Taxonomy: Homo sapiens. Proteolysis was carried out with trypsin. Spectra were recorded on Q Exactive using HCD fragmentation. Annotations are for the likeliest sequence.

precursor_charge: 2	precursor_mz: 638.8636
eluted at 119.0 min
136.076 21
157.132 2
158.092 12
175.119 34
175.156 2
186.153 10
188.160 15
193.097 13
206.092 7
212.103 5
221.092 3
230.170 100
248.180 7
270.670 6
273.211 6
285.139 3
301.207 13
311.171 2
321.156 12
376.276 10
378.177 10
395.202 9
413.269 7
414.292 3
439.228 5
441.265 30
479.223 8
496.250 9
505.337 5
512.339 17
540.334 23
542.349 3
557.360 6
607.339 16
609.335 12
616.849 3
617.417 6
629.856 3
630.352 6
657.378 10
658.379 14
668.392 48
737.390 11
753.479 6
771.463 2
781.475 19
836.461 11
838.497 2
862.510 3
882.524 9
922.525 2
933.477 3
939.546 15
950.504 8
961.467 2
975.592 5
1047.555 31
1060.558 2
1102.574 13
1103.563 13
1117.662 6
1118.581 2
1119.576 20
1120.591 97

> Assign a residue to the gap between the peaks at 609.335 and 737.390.
Gap: 128.055 | Match: glutamine (Q) | Residue mass: 128.059

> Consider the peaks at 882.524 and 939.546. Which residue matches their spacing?
The distance between the peaks is 57.022, which fits the residue mass of glycine (G), 57.021.

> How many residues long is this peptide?
Its length is 9 residues.

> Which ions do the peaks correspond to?
230.170: whole tag
668.392: b4
175.119: y1
441.265: b2
540.334: b3
136.076: Imm-Y
781.475: b5
512.339: a3
939.546: b7
193.097: int(GY-CO)
158.092: y1-NH3
609.335: y5
321.156: y2-NH3
836.461: y7
737.390: y6
378.177: y3-NH3
882.524: b6
496.250: y4
395.202: y3
950.504: y8
479.223: y4-NH3
413.269: a2
753.479: a5
630.352: prec-NH3²⁺
629.856: prec-H2O²⁺
933.477: y8-NH3
221.092: int(GY)
922.525: b7-NH3

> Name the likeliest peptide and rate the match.
[TMT6plex]-PNVQLTGYR
Match probability: 0.99